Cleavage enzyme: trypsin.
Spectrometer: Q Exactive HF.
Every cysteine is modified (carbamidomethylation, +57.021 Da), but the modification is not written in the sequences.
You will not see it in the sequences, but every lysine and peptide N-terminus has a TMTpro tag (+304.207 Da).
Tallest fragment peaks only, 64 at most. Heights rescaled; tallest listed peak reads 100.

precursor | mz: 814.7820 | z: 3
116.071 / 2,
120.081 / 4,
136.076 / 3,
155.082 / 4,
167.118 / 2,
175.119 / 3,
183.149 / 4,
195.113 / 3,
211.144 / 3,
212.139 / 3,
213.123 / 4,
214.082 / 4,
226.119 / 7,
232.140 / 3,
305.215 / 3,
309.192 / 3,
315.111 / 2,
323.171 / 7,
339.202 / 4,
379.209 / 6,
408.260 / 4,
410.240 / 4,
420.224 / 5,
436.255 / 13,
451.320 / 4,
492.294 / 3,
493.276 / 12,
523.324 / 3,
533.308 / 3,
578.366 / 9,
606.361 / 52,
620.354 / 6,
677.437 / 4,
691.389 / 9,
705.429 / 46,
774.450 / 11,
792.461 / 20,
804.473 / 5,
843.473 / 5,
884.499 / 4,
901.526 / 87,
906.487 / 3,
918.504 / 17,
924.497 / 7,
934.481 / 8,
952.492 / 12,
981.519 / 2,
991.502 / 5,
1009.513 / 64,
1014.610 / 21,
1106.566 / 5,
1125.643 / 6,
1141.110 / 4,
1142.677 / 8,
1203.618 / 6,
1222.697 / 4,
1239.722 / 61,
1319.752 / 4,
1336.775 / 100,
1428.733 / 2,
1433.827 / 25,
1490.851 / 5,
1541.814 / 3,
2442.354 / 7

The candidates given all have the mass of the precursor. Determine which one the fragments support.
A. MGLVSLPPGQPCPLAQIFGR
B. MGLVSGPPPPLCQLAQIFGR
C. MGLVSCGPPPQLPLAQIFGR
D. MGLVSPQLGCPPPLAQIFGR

MGLVSCGPPPQLPLAQIFGR, option C. The b and y ion matches total 14 for A, 12 for B, 25 for C and 14 for D.

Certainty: almost certain
Ions assigned:
immonium F	120.081
int. GP	155.082
int. PP-CO	167.118
y1	175.119
int. LP-CO	183.149
int. PP	195.113
int. LP	211.144
int. PQ	226.119
y2	232.140
intact tag	305.215
int. CGP	315.111
int. PPQ	323.171
int. PQL	339.202
y3	379.209
a1	408.260
int. PLAQ	410.240
int. PPPQ	420.224
b1	436.255
y4	492.294
b2	493.276
int. PLAQI	523.324
int. PPPQL	533.308
a3	578.366
b3	606.361
y5	620.354
a4	677.437
y6	691.389
b4	705.429
b5-H2O	774.450
b5	792.461
y7	804.473
y8-NH3	884.499
y8	901.526
a6	924.497
b6-H2O	934.481
b6	952.492
a7	981.519
b7-H2O	991.502
b7	1009.513
y9	1014.610
b8	1106.566
y10-NH3	1125.643
y10	1142.677
b9	1203.618
y11-NH3	1222.697
y11	1239.722
y12-NH3	1319.752
y12	1336.775
b11	1428.733
y13	1433.827
y14	1490.851
b12	1541.814